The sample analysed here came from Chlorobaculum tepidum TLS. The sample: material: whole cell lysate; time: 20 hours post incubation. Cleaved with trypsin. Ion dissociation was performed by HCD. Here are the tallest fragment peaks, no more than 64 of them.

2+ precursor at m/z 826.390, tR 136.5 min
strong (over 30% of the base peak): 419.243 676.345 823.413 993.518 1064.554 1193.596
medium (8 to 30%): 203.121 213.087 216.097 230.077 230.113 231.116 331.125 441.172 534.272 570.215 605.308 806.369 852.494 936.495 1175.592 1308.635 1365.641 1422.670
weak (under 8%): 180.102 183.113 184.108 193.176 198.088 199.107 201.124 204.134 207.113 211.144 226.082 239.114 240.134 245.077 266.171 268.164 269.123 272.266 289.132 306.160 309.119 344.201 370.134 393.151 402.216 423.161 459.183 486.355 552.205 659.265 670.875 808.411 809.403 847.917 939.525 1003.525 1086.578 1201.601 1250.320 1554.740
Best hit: AGTGGDEAGLFAADLMR, near certain, 99%
Molecular formula: C69H110N20O25S
Explained intensity: 70%
Backbone bonds with an ion: 13 of 16
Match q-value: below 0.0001
Protein match: Peptide chain release factor 1 (prfA, Q8KG45)
Protein positions: 116-132
Species: Chlorobaculum tepidum
Order not shown by the fragments: A1-T3, M16-R17
Identified fragments:
- 198.088: int. GTG-H2O
- 216.097: int. GTG
- 230.077: int. GGD
- 230.113: b3
- 245.077: int. DE
- 269.123: b4-H2O
- 289.132: y2-NH3
- 306.160: y2
- 331.125: int. TGGD
- 402.216: y3-NH3
- 419.243: y3
- 441.172: b6-H2O
- 459.183: b6
- 534.272: y4
- 570.215: b7-H2O
- 605.308: y5
- 659.265: b8
- 676.345: y6
- 823.413: y7
- 936.495: y8
- 993.518: y9
- 1064.554: y10
- 1175.592: y11-H2O
- 1193.596: y11
- 1308.635: y12
- 1365.641: y13
- 1422.670: y14